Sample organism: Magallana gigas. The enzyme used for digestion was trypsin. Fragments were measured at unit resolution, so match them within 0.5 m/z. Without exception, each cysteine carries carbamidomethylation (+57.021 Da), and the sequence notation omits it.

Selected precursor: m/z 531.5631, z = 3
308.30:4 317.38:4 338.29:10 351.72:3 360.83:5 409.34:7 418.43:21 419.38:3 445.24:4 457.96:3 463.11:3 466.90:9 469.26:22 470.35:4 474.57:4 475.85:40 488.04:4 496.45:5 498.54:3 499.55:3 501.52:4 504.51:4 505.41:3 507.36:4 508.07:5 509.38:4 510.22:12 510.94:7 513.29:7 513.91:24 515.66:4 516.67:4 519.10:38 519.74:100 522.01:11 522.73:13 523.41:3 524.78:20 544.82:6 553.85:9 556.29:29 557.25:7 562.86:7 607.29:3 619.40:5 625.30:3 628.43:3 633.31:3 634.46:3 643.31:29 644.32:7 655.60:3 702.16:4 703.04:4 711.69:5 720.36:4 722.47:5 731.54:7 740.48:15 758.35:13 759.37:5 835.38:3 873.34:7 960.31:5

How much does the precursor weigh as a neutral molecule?
1591.667 Da, obtained as 3 × (m/z − 1.00728).

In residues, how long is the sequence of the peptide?
The peptide has 14 residues.

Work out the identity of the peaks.
338.29 [y(2)+ +YR], 469.26 [y(3)+ +M], 556.29 [y(4)+ +S], 643.31 [y(5)+ +S], 758.35 [y(6)+ +D], 873.34 [y(7)+ +D], 960.31 [y(8)+ +S], 740.48 [y(13)++], 445.24 [b(4)+], 633.31 [b(6)+ +ST], 720.36 [b(7)+ +S], 835.38 [b(8)+ +D], 418.43 [b(8)++], 475.85 [b(9)++ +D], 519.10 [b(10)++ +S], 562.86 [b(11)++ +S], 625.30 [y(5)-H2O+], 466.90 [b(9)-H2O++], 510.22 [b(10)-H2O++], 553.85 [b(11)-H2O++], 470.35 [y(3)+ 13C], 557.25 [y(4)+ 13C], 644.32 [y(5)+ 13C], 759.37 [y(6)+ 13C]

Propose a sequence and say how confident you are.
IGHHSTSDDSSMYR - 99%

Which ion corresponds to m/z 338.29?
The signal at m/z 338.29 is annotated y(2)+: the last 2 residues (YR), charge 1+.